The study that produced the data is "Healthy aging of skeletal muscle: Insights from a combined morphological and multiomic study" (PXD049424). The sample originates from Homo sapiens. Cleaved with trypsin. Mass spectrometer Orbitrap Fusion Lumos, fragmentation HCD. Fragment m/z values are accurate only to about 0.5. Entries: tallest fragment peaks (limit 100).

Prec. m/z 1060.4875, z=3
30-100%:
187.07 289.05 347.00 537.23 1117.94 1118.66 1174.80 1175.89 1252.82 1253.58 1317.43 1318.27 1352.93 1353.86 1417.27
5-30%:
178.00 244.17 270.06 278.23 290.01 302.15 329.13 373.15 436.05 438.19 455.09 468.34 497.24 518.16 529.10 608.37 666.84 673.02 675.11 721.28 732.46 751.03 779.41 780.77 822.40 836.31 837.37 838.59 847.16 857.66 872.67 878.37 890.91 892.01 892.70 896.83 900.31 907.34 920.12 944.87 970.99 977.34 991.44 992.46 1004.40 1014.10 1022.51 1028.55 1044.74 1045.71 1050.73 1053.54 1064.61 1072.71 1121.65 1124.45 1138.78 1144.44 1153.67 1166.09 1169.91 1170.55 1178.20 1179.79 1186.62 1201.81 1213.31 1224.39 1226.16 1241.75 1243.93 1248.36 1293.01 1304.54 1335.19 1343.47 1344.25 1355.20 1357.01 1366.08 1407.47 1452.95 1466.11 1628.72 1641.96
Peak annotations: 278.23 is y2, 436.05 is y4, 537.23 is y5, 608.37 is y6, 721.28 is y7, 836.31 is y8, 1022.51 is y9, 878.37 is y14^2, 907.34 is y15^2, 970.99 is y16^2, 1044.74 is y17^2, 1117.94 is y18^2, 1174.80 is y19^2, 1224.39 is y20^2, 1252.82 is y21^2, 1317.43 is y22^2, 1352.93 is y23^2, 187.07 is b2, 347.00 is b3, 675.11 is b6, 1004.40 is y9-18, 329.13 is b3-18, 529.10 is b5-17
Best match: GEC(cam)QAEGVLFFQGDREWFWDLATGTMK with an M+1 precursor, probability 90%
Elemental formula: C143H204N36O43S2
Intensity explained: 36%
Backbone bonds with an ion: 19 of 26
Source protein: Hemopexin (HPX, P02790)
Protein positions: 152-178
Observed mass: 3178.441 Da (M+1 peak)